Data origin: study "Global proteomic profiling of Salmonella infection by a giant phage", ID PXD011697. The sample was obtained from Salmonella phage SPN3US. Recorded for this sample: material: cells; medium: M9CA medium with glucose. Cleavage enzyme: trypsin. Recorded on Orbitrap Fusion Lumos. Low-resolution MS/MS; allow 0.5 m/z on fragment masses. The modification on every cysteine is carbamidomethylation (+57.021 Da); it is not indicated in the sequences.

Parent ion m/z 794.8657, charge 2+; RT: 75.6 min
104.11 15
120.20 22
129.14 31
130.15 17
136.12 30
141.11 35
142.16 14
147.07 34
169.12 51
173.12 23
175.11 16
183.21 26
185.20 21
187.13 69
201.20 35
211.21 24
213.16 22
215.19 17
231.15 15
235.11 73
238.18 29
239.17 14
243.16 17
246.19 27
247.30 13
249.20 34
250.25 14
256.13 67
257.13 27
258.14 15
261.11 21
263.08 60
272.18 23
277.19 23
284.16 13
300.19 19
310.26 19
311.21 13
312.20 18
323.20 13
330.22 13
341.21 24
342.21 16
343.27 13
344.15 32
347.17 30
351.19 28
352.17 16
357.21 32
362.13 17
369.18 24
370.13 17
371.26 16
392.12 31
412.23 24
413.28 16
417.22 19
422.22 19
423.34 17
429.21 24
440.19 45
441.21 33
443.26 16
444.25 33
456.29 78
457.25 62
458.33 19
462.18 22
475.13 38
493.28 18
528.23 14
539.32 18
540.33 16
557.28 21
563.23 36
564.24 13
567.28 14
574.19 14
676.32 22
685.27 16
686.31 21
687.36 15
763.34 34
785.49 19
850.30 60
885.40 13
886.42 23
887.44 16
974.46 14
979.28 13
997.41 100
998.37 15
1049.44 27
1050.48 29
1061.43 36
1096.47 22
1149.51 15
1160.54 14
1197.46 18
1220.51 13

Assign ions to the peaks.
147.07 = y1, 347.17 = y3, 462.18 = y4, 563.23 = y5, 676.32 = y6, 763.34 = y7, 850.30 = y8, 997.41 = y9, 1096.47 = y10, 1197.46 = y11, 263.08 = b2, 392.12 = b3, 493.28 = b4, 129.14 = y1-H2O, 475.13 = b4-H2O, 574.19 = b5-H2O, 235.11 = a2, 998.37 = y9 M+1

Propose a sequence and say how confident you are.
{"MMETVFSSLTDAEK": "near certain"}

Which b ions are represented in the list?
b2, b3 and b4.

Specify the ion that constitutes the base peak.
m/z 997.41 = y9; the last 9 residues (FSSLTDAEK), charge 1+.